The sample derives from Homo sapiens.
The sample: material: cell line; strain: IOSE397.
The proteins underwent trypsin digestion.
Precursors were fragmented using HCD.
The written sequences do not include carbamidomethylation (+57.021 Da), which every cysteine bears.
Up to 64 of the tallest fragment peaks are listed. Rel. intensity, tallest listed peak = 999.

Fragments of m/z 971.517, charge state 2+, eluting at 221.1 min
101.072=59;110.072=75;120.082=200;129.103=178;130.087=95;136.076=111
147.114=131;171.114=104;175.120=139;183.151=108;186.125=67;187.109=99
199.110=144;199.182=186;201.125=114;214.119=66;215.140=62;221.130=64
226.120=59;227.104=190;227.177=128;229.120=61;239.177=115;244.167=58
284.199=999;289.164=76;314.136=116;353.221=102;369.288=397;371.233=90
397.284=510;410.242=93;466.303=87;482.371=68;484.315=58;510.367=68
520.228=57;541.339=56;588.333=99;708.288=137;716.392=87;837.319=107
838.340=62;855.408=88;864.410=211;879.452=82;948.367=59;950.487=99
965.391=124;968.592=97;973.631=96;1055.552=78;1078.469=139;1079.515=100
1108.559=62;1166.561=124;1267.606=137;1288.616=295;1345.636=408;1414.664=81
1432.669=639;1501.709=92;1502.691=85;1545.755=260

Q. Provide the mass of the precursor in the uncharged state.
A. That works out to 1941.019 Da: (m/z − 1.00728) × 2.

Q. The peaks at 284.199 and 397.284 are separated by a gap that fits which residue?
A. Peak-to-peak difference 113.085; matches leucine or isoleucine (L/I), residue mass 113.084.

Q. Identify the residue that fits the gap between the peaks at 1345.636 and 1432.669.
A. The peaks are 87.033 apart, matching serine (S) with residue mass 87.032.

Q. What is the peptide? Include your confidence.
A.
- LGLIISGPILQEGMDEEK [confident, 99%]

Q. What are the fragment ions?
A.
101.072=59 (immonium Q);110.072=75 (?);120.082=200 (?);129.103=178 (y1-H2O+);130.087=95 (y1-NH3+);136.076=111 (?)
147.114=131 (y1+);171.114=104 (b2+);175.120=139 (?);183.151=108 (?);186.125=67 (?);187.109=99 (?)
199.110=144 (?);199.182=186 (int. LI-CO);201.125=114 (int. IS);214.119=66 (?);215.140=62 (?);221.130=64 (?)
226.120=59 (?);227.104=190 (?);227.177=128 (int. LI);229.120=61 (?);239.177=115 (?);244.167=58 (?)
284.199=999 (b3+);289.164=76 (?);314.136=116 (?);353.221=102 (?);369.288=397 (a4+);371.233=90 (int. IISG)
397.284=510 (b4+);410.242=93 (?);466.303=87 (?);482.371=68 (a5+);484.315=58 (?);510.367=68 (b5+)
520.228=57 (y4+);541.339=56 (?);588.333=99 (?);708.288=137 (y6+);716.392=87 (?);837.319=107 (?)
838.340=62 (?);855.408=88 (?);864.410=211 (?);879.452=82 (?);948.367=59 (y8-NH3+);950.487=99 (?)
965.391=124 (y8+);968.592=97 (?);973.631=96 (?);1055.552=78 (?);1078.469=139 (y9+);1079.515=100 (?)
1108.559=62 (?);1166.561=124 (?);1267.606=137 (?);1288.616=295 (y11+);1345.636=408 (y12+);1414.664=81 (y13-H2O+)
1432.669=639 (y13+);1501.709=92 (?);1502.691=85 (?);1545.755=260 (y14+)

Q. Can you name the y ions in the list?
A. y1, y4, y6, y8, y9, y11, y12, y13 and y14.

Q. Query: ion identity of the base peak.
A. You are looking at b3+ at m/z 284.199, which corresponds to the first 3 residues (LGL), charge 1+.

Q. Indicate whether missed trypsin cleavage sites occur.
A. None.

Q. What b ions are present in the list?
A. b2, b3, b4 and b5.